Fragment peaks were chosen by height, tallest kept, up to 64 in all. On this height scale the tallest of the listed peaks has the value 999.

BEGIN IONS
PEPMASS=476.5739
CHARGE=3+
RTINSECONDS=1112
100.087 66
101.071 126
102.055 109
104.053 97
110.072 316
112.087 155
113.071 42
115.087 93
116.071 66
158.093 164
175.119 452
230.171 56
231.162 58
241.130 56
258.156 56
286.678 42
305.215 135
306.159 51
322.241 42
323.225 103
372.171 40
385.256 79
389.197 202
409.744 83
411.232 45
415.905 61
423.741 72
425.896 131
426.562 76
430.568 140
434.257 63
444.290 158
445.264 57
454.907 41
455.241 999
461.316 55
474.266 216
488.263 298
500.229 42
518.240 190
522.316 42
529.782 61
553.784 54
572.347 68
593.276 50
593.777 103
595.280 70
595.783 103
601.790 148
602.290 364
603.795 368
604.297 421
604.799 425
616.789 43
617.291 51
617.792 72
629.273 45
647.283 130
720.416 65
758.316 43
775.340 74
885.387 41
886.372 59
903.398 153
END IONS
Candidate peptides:
1. [+304.2071]-RQQEEM[+15.9949]MR 0.70
2. [+304.2071]-RQQEEMM[+15.9949]R 0.30
Localization is not certain.
Protein match: Non-POU domain-containing octamer-binding protein (NONO, Q15233)
Species: Homo sapiens
Fragment assignments, taking the likeliest candidate: Q immonium (101.07), E immonium (102.06), M immonium (104.05), R-NH3 immonium (112.09), y1-NH3+ (158.09), y1+ (175.12), b1++ (231.16), b2-NH3++ (286.68), cleaved tag (305.22), y2+ (306.16), y3-CH4SO+ (389.20), b4++ (423.74), p-CH4SO+++ (455.24), b1+ (461.32), b5++ (488.26), y4-CH4SO+ (518.24), b2-NH3+ (572.35), y5-CH4SO+ (647.28), y6-CH4SO+ (775.34), y7-CH4SO+ (903.40)

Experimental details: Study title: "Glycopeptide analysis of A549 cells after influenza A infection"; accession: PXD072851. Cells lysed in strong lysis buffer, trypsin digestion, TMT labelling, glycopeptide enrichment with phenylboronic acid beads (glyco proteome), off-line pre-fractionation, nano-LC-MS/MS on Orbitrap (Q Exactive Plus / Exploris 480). Sample details: organism: Homo sapiens; influenza A virus; strain: A549; material: cells; fraction: F14. The enzyme used for digestion was trypsin. For these spectra the fragmentation method was HCD.